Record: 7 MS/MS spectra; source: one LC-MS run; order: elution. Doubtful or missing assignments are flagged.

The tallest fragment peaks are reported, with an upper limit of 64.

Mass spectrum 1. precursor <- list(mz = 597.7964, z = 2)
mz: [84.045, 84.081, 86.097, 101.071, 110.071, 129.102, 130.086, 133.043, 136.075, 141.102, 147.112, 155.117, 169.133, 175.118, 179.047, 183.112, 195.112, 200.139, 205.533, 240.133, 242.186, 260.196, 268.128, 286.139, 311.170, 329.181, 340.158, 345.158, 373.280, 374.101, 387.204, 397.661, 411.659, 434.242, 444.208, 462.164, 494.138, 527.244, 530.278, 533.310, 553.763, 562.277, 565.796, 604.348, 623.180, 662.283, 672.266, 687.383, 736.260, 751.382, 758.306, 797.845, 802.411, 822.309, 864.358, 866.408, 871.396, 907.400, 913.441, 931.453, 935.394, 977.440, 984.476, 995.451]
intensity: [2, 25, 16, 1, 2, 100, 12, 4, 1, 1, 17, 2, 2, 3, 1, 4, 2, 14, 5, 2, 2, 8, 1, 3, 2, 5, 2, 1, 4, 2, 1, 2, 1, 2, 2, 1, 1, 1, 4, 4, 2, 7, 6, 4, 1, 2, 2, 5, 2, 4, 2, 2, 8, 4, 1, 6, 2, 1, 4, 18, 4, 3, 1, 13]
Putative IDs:
* AKQ[Deamidated]DM[Oxidation]AC[Carbamidomethyl]LLK (confidence 0.99)
Assigned peaks:
147.11 y1
260.20 y2
373.28 y3
533.31 y4
604.35 y5
751.38 y6
866.41 y7
995.45 y8
562.28 y9(2+)
200.14 b2
329.18 b3
444.21 b4
662.28 b6
822.31 b7
411.66 b7(2+)
935.39 b8
129.10 y1-H2O
130.09 y1-NH3
242.19 y2-H2O
687.38 y6-CH4SO
802.41 y7-CH4SO
931.45 y8-CH4SO
977.44 y8-H2O
530.28 y9-CH4SO(2+)
553.76 y9-NH3(2+)
183.11 b2-NH3
311.17 b3-H2O
527.24 b5-CH4SO
871.40 b8-CH4SO
984.48 b9-CH4SO
907.40 a8
565.80 precursor-CH4SO(2+)
345.16 int AC[Carbamidomethyl]L
387.20 int C[Carbamidomethyl]LL
494.14 int DM[Oxidation]AC[Carbamidomethyl]
84.08 imm K-NH3
86.10 imm L/I
133.04 imm C(cam)

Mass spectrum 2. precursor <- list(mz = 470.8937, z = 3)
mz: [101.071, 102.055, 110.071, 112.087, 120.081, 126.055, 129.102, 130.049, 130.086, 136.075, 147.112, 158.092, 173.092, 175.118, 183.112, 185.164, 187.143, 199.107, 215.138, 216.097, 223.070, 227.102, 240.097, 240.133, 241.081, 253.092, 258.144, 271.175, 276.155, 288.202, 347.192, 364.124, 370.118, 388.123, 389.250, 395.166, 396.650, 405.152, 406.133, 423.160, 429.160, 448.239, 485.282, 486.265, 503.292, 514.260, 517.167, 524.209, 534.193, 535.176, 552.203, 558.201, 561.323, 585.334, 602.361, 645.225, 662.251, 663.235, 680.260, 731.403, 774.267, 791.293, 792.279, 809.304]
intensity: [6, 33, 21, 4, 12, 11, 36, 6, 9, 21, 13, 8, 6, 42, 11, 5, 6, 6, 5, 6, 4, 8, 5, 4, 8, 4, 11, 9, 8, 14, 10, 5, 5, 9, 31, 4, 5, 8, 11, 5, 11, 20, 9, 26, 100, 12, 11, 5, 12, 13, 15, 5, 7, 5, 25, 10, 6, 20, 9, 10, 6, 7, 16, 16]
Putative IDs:
* [Acetyl]-QNHEEEVNTLR (confidence 0.80)
* none of these (confidence 0.20)
Assigned peaks:
175.12 y1
288.20 y2
389.25 y3
503.29 y4
602.36 y5
731.40 y6
680.26 b5
809.30 b6
405.15 b6(2+)
158.09 y1-NH3
271.18 y2-NH3
485.28 y4-H2O
486.27 y4-NH3
585.33 y5-NH3
534.19 b4-NH3
662.25 b5-H2O
663.24 b5-NH3
791.29 b6-H2O
792.28 b6-NH3
187.14 int TL-CO
215.14 int TL
216.10 int NT
101.07 imm Q
102.06 imm E
110.07 imm H
112.09 imm R-NH3

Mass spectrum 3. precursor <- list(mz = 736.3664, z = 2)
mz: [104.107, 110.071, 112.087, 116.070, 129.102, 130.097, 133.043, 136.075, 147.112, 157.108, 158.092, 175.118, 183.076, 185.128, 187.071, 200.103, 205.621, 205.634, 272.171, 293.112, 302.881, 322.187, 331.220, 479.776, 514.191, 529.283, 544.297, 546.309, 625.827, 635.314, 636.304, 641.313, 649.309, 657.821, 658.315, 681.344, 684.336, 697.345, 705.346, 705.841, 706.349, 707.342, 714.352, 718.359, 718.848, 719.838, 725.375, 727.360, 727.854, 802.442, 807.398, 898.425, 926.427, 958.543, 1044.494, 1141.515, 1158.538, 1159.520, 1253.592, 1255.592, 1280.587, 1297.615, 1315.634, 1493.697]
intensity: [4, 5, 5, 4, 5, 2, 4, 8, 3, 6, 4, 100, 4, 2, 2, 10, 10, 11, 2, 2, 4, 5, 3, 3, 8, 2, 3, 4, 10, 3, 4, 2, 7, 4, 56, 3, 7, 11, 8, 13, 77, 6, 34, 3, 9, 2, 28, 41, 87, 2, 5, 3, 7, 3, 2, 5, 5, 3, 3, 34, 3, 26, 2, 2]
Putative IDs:
* AQYEALVETNRR with a sodium ion in place of a proton (+21.982 Da); the site is not settled (confidence 0.40)
* none of these (confidence 0.60)
Assigned peaks:
175.12 y1
331.22 y2
546.31 y4
958.54 y8
479.78 y8(2+)
200.10 b2
514.19 b4
926.43 b8
1141.52 b10
1297.62 b11
649.31 b11(2+)
157.11 y1-H2O
158.09 y1-NH3
529.28 y4-NH3
1255.59 y10-NH3
183.08 b2-NH3
1280.59 b11-NH3
898.43 a8
727.36 precursor-H2O(2+)
727.85 precursor-NH3(2+)
185.13 int AL
112.09 imm R-NH3
136.08 imm Y

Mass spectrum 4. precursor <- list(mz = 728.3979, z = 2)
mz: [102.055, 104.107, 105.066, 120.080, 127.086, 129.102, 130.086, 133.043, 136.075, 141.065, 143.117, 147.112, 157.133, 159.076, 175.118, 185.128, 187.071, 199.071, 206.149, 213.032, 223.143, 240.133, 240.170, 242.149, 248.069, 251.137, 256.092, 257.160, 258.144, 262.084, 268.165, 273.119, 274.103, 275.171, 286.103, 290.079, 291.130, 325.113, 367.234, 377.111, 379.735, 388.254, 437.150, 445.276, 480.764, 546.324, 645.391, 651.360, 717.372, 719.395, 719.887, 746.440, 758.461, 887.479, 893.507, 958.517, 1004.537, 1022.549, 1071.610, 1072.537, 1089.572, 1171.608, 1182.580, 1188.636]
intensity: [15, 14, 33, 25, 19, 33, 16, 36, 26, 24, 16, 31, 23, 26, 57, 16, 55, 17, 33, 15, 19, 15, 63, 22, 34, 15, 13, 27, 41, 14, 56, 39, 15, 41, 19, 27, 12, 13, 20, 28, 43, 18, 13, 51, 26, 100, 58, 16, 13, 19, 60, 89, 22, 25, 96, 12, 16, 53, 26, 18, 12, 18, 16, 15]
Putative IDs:
* [Delta:H(2)C(2)]-QLVESDINSLRR (confidence 0.85)
* none of these (confidence 0.15)
Assigned peaks:
175.12 y1
758.46 y6
379.74 y6(2+)
480.76 y8(2+)
1089.57 y9
1188.64 y10
651.36 y11(2+)
268.17 b2
367.23 b3
1072.54 y9-NH3
1171.61 y10-NH3
251.14 b2-NH3
127.09 a1
240.17 a2
719.40 precursor-H2O(2+)
719.89 precursor-NH3(2+)
102.06 imm E

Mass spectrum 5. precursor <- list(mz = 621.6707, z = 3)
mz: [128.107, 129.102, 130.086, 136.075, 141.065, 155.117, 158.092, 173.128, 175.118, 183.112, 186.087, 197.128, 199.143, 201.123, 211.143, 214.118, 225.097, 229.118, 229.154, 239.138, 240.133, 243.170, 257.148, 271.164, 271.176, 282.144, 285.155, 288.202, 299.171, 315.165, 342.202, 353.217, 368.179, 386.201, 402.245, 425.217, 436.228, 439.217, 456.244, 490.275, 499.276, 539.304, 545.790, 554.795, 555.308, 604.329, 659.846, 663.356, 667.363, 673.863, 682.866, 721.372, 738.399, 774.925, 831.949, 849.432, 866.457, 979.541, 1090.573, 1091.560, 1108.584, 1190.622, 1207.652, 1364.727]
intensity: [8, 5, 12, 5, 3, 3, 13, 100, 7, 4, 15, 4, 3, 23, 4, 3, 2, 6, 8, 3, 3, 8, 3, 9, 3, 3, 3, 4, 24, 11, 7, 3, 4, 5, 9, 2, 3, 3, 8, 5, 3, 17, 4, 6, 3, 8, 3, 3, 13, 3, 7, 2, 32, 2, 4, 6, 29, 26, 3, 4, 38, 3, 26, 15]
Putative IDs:
* TVNALE[Methyl]IELQAQHNLR (confidence 0.90)
Assigned peaks:
175.12 y1
288.20 y2
402.25 y3
539.30 y4
667.36 y5
738.40 y6
866.46 y7
979.54 y8
490.28 y8(2+)
1108.58 y9
554.80 y9(2+)
1364.73 y11
682.87 y11(2+)
774.93 y13(2+)
831.95 y14(2+)
201.12 b2
315.17 b3
386.20 b4
158.09 y1-NH3
271.18 y2-NH3
721.37 y6-NH3
849.43 y7-NH3
425.22 y7-NH3(2+)
1090.57 y9-H2O
1091.56 y9-NH3
545.79 y9-H2O(2+)
673.86 y11-H2O(2+)
183.11 b2-H2O
173.13 a2
186.09 int NA
214.12 int VN
229.15 int LE[Methyl]-CO
239.14 int LE[Methyl]-H2O
257.15 int LE[Methyl]
285.16 int VNA
299.17 int NAL
499.28 int LE[Methyl]IE

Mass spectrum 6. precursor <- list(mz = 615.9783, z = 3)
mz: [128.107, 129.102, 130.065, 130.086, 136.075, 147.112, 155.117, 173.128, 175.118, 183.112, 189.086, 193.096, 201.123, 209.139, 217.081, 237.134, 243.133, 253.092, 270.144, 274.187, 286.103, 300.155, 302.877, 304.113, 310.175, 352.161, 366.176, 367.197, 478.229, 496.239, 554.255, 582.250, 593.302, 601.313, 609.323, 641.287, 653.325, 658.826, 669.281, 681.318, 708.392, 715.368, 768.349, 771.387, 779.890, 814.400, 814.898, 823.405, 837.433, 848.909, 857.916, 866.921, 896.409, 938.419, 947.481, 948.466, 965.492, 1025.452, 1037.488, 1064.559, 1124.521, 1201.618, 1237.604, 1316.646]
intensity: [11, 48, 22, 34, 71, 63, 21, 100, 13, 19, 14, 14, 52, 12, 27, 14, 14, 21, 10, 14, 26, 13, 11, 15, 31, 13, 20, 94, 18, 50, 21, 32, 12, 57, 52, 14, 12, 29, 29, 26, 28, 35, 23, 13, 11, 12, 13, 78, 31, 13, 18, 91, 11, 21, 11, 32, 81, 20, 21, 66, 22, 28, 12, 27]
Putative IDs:
* LSSELN[Deamidated]HVQEVLEGYK (confidence 0.99)
Assigned peaks:
147.11 y1
310.18 y2
367.20 y3
496.24 y4
609.32 y5
708.39 y6
837.43 y7
965.49 y8
1064.56 y9
1201.62 y10
601.31 y10(2+)
1316.65 y11
658.83 y11(2+)
715.37 y12(2+)
779.89 y13(2+)
823.41 y14(2+)
866.92 y15(2+)
201.12 b2
1237.60 b11
129.10 y1-H2O
130.09 y1-NH3
478.23 y4-H2O
947.48 y8-H2O
948.47 y8-NH3
814.40 y14-H2O(2+)
814.90 y14-NH3(2+)
857.92 y15-H2O(2+)
183.11 b2-H2O
270.14 b3-H2O
173.13 a2
189.09 int SE-CO
209.14 int HV-CO
217.08 int SE
237.13 int HV
243.13 int EL
253.09 int N[Deamidated]H
286.10 int SSE-H2O
300.16 int LEG
304.11 int SSE
352.16 int N[Deamidated]HV
366.18 int LN[Deamidated]H
136.08 imm Y

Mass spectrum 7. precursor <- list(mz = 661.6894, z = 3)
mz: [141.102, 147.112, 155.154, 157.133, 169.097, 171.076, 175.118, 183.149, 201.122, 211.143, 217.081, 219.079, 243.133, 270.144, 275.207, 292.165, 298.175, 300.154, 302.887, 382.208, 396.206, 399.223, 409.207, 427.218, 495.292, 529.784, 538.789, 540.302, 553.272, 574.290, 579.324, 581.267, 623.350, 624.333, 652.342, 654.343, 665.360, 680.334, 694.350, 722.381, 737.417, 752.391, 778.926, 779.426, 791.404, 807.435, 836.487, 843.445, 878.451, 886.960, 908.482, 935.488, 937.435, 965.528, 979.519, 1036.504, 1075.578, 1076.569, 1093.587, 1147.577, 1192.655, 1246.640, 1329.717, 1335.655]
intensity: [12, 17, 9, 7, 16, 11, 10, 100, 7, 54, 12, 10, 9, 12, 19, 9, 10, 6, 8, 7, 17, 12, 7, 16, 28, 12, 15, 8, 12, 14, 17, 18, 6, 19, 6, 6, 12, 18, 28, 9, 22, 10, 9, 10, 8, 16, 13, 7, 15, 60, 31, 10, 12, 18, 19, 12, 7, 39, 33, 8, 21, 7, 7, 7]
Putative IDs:
* [Delta:H(2)C(2)]-LASELNHVQEVLEGYKK (confidence 0.60)
* none of these (confidence 0.40)
Assigned peaks:
147.11 y1
275.21 y2
495.29 y4
624.33 y5
737.42 y6
836.49 y7
965.53 y8
1093.59 y9
1192.66 y10
1329.72 y11
665.36 y11(2+)
722.38 y12(2+)
778.93 y13(2+)
843.45 y14(2+)
886.96 y15(2+)
211.14 b2
298.18 b3
427.22 b4
540.30 b5
654.34 b6
791.40 b7
396.21 b7(2+)
1147.58 b10
574.29 b10(2+)
1246.64 b11
1075.58 y9-H2O
1076.57 y9-NH3
538.79 y9-NH3(2+)
878.45 y15-NH3(2+)
409.21 b4-H2O
183.15 a2
399.22 a4
217.08 int SE
243.13 int EL
292.17 int YK
300.15 int LEG
779.43 y13(2+) M+1

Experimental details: organism=Mus musculus. Sample details: treatment: anti-MCCA antibody pull-down. Protease used: trypsin. Instrument and fragmentation method: Q Exactive, HCD.